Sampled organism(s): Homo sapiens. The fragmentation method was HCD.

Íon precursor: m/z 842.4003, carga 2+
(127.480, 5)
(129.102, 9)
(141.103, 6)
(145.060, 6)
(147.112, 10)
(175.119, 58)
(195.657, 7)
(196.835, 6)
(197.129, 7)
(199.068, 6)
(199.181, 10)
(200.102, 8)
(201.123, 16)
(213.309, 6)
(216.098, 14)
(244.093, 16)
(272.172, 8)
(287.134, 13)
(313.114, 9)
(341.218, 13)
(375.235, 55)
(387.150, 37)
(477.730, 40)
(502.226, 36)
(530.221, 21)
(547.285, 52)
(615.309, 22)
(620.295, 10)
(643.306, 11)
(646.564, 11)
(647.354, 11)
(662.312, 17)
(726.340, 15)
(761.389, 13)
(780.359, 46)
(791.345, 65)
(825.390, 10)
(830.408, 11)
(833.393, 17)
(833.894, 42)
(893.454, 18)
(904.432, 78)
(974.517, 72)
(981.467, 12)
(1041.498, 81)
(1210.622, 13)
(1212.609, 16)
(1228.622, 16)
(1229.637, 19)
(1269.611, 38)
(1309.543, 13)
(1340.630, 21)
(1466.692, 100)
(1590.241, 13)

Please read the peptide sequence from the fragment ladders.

With a charge of 2+, the precursor at m/z 842.4003 amounts to 1682.786 Da as a neutral molecule.

With water plus a proton (19.018) as the starting point, the y ladder from the C-terminus reads:
y1 175.119: +156.101 = R
y3 375.235: +200.116 = maybe L/I + S, or T + V; order not shown
y5 547.285: +172.050 = maybe D + G; order not shown
y6 662.312: +115.027 = D
y7 791.345: +129.033 = E
y8 904.432: +113.087 = L/I
y9 1041.498: +137.066 = H
y11 1269.611: +228.113 = maybe D + L/I, or E + V, or M + P; order not shown
y12 1340.630: +71.019 = A
Gap between the last y ion and the whole peptide (MH+): 343.16 = residues left unassigned

From a start of one proton (1.007), the b ions read from the N-terminal end:
b2 145.060: +144.053 = maybe G + S; order not shown
b3 216.098: +71.038 = A
b? 530.221: +314.123 = maybe Q + W; order not shown
b? 643.306: +113.085 = L/I
b? 780.359: +137.053 = H
b? 893.454: +113.095 = L/I

Joining the ladders at b 216.098 and y 1340.630: 128.07 = Q
Joining the ladders at b 530.221 and y 1269.611: 115.03 = D

That gives <144.053>AQADLHLED<172.050><200.116>R; these steps do not settle the rest. Read L as L or I.

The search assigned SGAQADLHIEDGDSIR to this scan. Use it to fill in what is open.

- SG: calculated 144.053, observed 144.053
- GD: calculated 172.048, observed 172.050
- SI: calculated 200.116, observed 200.116
Whole peptide: calculated 1682.786 Da, measured 1682.786.

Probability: 99%
Peak annotations:
  1041.498 y9
  904.432 y8
  791.345 y7
  175.119 y1
  375.235 y3
  547.285 y5
  780.359 b8
  833.894 p-NH3(2+)
  1269.611 y11
  502.226 a6
  615.309 a7
  1340.630 y12
  530.221 b6
  893.454 b9
  833.393 p-H2O(2+)
  662.312 y6
  201.123 int SI
  726.340 y13-NH3(2+)
  216.098 b3
  643.306 b7
  200.102 int AQ
  145.060 b2